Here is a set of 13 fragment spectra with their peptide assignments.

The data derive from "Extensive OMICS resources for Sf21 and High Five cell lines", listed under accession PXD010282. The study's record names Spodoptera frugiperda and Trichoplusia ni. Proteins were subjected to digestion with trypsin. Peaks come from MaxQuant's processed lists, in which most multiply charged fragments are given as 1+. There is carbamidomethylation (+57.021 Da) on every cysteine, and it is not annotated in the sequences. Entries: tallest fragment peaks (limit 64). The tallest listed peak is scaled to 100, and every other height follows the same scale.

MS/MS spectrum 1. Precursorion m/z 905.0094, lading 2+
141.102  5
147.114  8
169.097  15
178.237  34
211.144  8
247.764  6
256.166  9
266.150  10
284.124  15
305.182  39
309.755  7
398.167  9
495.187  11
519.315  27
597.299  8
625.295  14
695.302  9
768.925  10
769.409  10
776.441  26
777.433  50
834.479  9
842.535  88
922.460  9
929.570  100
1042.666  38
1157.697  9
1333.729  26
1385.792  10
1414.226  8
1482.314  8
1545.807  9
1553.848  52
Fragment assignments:
* 147.11 = y(1) +K
* 305.18 = y(3) +SA
* 519.32 = y(5) +TI
* 842.54 = y(8) +PLL
* 929.57 = y(9) +S
* 1042.67 = y(10) +L
* 1553.85 = y(15)
* 777.43 = y(15)(2+)
* 256.17 = b(3) +AAL
* 768.93 = y(15)-17(2+)
* 141.10 = PA-28 internal
* 169.10 = PA internal
* 211.14 = LP internal
* 284.12 = PAD internal
* 398.17 = PADN internal
* 625.30 = PADNNL internal
Hits: {"AALPADNNLSPLLTISAK": "90%"}

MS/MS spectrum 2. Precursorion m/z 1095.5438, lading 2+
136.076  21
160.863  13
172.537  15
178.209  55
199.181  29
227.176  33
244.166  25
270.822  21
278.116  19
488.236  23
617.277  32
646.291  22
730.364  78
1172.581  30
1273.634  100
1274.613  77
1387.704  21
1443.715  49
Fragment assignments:
* 244.17 = y(2) +PK
* 488.24 = y(4) +DE
* 617.28 = y(5) +E
* 730.36 = y(6) +I
* 1172.58 = y(10)
* 1443.72 = y(13) +GIT
* 227.18 = b(2) +II
* 199.18 = a(2)
* 278.12 = YN internal
* 136.08 = imm. Y
Hits: {"IIYNENGITDDLVIEDEPK": "90%"}

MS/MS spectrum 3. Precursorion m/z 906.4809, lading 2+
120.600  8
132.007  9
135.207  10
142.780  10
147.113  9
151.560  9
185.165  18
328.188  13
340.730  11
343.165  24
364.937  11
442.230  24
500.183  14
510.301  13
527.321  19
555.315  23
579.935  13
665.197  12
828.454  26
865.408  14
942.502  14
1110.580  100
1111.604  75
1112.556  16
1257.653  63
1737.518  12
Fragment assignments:
* 147.11 = y(1) +K
* 828.45 = y(7)
* 942.50 = y(8) +N
* 1110.58 = y(10) +PA
* 1257.65 = y(11) +F
* 328.19 = b(3) +LVD
* 442.23 = b(4) +N
* 555.32 = b(5) +I
* 185.17 = a(2)
* 527.32 = a(5)
* 343.17 = DNI internal
Hits: {"LVDNIFPANPQDELVK": "90%"}

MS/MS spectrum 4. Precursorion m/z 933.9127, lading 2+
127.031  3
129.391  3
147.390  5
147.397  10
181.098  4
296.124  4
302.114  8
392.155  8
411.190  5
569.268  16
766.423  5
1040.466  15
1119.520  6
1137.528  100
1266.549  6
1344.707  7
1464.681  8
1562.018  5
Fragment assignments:
* 1040.47 = y(9)
* 1137.53 = y(10) +P
* 569.27 = y(10)(2+)
* 1266.55 = y(11) +E
* 1464.68 = y(13) +PT
* 302.11 = b(2) +WD
* 1119.52 = y(10)-18
Hits: {"WDTPTEPPFSTNSEMK": "90%"}

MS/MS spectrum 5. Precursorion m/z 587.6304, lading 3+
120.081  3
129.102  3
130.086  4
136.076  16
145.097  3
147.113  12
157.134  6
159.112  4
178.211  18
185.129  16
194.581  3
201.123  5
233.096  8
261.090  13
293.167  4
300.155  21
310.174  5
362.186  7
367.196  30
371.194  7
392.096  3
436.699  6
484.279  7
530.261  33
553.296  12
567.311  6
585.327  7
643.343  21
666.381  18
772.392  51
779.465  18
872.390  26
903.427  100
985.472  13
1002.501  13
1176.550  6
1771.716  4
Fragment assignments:
* 147.11 = y(1) +K
* 310.17 = y(2) +Y
* 367.20 = y(3) +G
* 530.26 = y(4) +Y
* 643.34 = y(5) +L
* 772.39 = y(6) +E
* 903.43 = y(7) +M
* 1002.50 = y(8) +V
* 1176.55 = y(10) +SS
* 185.13 = b(2) +IA
* 300.16 = b(3) +D
* 484.28 = b(5) +IA
* 585.33 = b(6) +T
* 129.10 = y(1)-18
* 130.09 = y(1)-17
* 985.47 = y(8)-17
* 567.31 = b(6)-18
* 157.13 = a(2)
* 233.10 = ME-28 internal
* 261.09 = ME internal
* 371.19 = ADIA internal
* 136.08 = imm. Y
Hits: {"IADIATSSVMELYGYK": "99%"}

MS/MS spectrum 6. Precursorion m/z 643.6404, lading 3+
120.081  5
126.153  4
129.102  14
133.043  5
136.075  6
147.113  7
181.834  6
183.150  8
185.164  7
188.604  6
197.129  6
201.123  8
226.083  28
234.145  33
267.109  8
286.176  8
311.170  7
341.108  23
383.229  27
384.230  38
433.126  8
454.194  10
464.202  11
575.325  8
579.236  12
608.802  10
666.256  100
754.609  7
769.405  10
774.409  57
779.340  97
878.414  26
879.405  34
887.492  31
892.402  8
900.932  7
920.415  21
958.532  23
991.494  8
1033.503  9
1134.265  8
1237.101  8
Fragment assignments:
* 147.11 = y(1) +K
* 234.15 = y(2) +S
* 464.20 = y(4) +DD
* 579.24 = y(5) +D
* 666.26 = y(6) +S
* 779.34 = y(7) +I
* 878.41 = y(8) +V
* 991.49 = y(9) +I
* 129.10 = y(1)-18
* 226.08 = b(2)-18
* 341.11 = b(3)-18
* 454.19 = b(4)-18
* 920.42 = b(8)-18
* 1033.50 = b(9)-18
* 201.12 = SI internal
* 267.11 = EH internal
Hits: {"ENDLIEHSIVISDDDSK": "99%"}

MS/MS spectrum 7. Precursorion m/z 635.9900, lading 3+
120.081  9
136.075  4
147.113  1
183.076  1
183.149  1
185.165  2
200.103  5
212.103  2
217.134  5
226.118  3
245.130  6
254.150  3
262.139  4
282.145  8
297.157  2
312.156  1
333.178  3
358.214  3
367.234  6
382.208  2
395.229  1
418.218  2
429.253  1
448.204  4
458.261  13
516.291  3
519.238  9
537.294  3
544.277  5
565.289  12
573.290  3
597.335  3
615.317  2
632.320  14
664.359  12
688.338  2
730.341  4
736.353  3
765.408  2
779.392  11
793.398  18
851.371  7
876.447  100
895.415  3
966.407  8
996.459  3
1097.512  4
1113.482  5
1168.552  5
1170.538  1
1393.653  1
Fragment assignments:
* 895.42 = y(7)
* 448.20 = y(7)(2+)
* 996.46 = y(8) +T
* 1097.51 = y(9) +T
* 1168.55 = y(10) +A
* 1393.65 = y(12) +PQ
* 200.10 = b(2) +AQ
* 615.32 = y(5)-18
* 688.34 = y(12)-18(2+)
* 183.08 = b(2)-17
* 382.21 = b(4)-18
* 120.08 = imm. F
Hits: {"AQISIPQATTDFIESER": "90%"}

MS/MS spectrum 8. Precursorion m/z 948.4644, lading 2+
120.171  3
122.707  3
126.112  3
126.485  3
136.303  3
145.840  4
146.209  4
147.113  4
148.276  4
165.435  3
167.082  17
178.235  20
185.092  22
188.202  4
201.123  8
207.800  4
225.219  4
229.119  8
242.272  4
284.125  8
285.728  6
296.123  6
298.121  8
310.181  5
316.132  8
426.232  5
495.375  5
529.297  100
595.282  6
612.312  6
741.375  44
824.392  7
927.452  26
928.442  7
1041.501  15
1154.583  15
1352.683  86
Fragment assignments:
* 147.11 = y(1) +K
* 529.30 = y(5)
* 741.38 = y(7) +PD
* 927.45 = y(8) +W
* 1041.50 = y(9) +N
* 1154.58 = y(10) +L
* 1352.68 = y(12) +PT
* 229.12 = b(2) +VE
* 201.12 = a(2)
* 167.08 = PS-18 internal
* 185.09 = PS internal
* 284.13 = PGE internal
* 298.12 = PSM-18 internal
* 316.13 = PSM internal
* 426.23 = PTLN internal
* 612.31 = PTLNW internal
Hits: {"VEPSMPTLNWPDPGEVK": "99%"}

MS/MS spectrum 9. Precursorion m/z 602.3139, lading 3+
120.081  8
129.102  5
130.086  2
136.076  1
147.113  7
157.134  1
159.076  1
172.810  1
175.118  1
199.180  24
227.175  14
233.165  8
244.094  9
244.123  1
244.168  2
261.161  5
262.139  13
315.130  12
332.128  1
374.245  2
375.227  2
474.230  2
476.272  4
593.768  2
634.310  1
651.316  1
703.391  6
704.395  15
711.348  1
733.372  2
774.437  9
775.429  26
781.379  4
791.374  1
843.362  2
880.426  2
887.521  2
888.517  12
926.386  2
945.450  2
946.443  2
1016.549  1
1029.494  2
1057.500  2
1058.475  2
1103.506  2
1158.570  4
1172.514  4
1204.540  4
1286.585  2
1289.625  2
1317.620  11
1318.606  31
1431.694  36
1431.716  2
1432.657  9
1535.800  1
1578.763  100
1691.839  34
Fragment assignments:
* 147.11 = y(1) +K
* 262.14 = y(2) +D
* 375.23 = y(3) +I
* 476.27 = y(4) +T
* 733.37 = y(6) +QE
* 945.45 = y(8) +PD
* 1158.57 = y(10) +GR
* 1318.61 = y(11) +C
* 1431.69 = y(12) +L
* 1578.76 = y(13) +F
* 1691.84 = y(14) +L
* 227.18 = b(2) +IL
* 374.25 = b(3) +F
* 129.10 = y(1)-18
* 130.09 = y(1)-17
* 781.38 = y(13)-17(2+)
* 199.18 = a(2)
* 233.17 = LF-28 internal
* 244.09 = DQ internal
* 261.16 = LF internal
* 120.08 = imm. F
Hits: {"ILFLCGRPDQETIDK": "99%"}

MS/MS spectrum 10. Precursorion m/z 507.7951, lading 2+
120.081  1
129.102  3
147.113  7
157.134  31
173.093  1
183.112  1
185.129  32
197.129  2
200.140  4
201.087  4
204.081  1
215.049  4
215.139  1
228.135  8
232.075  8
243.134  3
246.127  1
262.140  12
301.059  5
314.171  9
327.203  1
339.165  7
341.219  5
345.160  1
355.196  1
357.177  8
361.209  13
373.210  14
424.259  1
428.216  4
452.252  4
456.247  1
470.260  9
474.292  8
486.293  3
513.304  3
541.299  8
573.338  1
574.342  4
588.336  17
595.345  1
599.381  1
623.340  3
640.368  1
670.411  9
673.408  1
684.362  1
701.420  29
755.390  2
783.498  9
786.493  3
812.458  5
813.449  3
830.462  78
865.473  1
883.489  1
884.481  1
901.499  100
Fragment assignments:
* 147.11 = y(1) +K
* 262.14 = y(2) +D
* 361.21 = y(3) +V
* 474.29 = y(4) +L
* 588.34 = y(5) +N
* 701.42 = y(6) +L
* 830.46 = y(7) +E
* 901.50 = y(8) +A
* 185.13 = b(2) +IA
* 314.17 = b(3) +E
* 541.30 = b(5) +LN
* 129.10 = y(1)-18
* 812.46 = y(7)-18
* 883.49 = y(8)-18
* 884.48 = y(8)-17
* 157.13 = a(2)
* 513.30 = a(5)
* 173.09 = AE-28 internal
* 200.14 = LN-28 internal
* 201.09 = AE internal
* 215.14 = EL-28 internal
* 228.14 = LN internal
* 243.13 = EL internal
* 327.20 = NLV internal
* 339.17 = ELN-18 internal
* 341.22 = LNL internal
* 357.18 = ELN internal
* 428.22 = AELN internal
* 470.26 = ELNL internal
Hits: {"IAELNLVDK": "99%"}

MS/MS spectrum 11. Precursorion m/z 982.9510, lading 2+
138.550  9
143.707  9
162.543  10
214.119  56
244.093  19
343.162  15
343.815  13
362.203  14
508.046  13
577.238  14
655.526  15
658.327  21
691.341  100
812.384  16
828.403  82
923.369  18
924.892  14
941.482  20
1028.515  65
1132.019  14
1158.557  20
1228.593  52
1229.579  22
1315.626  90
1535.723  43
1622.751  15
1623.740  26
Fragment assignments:
* 362.20 = y(3) +SQK
* 691.34 = y(7)
* 828.40 = y(8) +H
* 941.48 = y(9) +L
* 1028.52 = y(10) +S
* 1228.59 = y(12) +AE
* 1315.63 = y(13) +S
* 658.33 = y(13)(2+)
* 1535.72 = y(15) +GY
* 1622.75 = y(16) +S
* 214.12 = b(2) +VN
* 343.16 = b(3) +E
* 924.89 = y(18)-17(2+)
* 244.09 = NE internal
Hits: {"VNESGYSAESLHGSANSQK": "99%"}

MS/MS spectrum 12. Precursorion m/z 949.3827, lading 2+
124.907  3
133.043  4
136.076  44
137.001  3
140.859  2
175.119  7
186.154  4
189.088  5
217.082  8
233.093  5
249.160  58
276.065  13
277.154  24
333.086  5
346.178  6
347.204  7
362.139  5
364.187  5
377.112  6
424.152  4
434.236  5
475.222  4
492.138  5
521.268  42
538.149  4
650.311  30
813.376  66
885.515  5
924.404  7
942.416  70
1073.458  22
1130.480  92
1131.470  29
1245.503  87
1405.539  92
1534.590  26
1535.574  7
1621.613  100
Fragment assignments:
* 175.12 = y(1) +R
* 347.20 = y(3) +AT
* 434.24 = y(4) +S
* 521.27 = y(5) +S
* 650.31 = y(6) +E
* 813.38 = y(7) +Y
* 942.42 = y(8) +E
* 1073.46 = y(9) +M
* 1130.48 = y(10) +G
* 1245.50 = y(11) +D
* 1405.54 = y(12) +C
* 1534.59 = y(13) +E
* 1621.61 = y(14) +S
* 277.15 = b(2) +LY
* 364.19 = b(3) +S
* 924.40 = y(8)-18
* 346.18 = b(3)-18
* 475.22 = b(4)-18
* 249.16 = a(2)
* 189.09 = SE-28 internal
* 217.08 = SE internal
* 276.07 = CD internal
* 333.09 = CDG internal
* 377.11 = SEC internal
* 424.15 = MEY internal
* 492.14 = SECD internal
* 133.04 = imm. C(cam)
* 136.08 = imm. Y
Hits: {"LYSECDGMEYESSATR": "99%"}

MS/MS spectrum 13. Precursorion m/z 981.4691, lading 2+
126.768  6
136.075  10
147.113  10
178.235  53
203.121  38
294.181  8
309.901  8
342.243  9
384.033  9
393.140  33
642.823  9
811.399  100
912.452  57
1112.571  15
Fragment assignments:
* 147.11 = y(1) +K
* 294.18 = y(2) +F
* 811.40 = y(6)
* 912.45 = y(7) +T
* 1112.57 = y(9) +SI
* 203.12 = a(2)
* 393.14 = YND internal
* 136.08 = imm. Y
Hits: {"MVYNDLNSITPEQYFK": "90%"}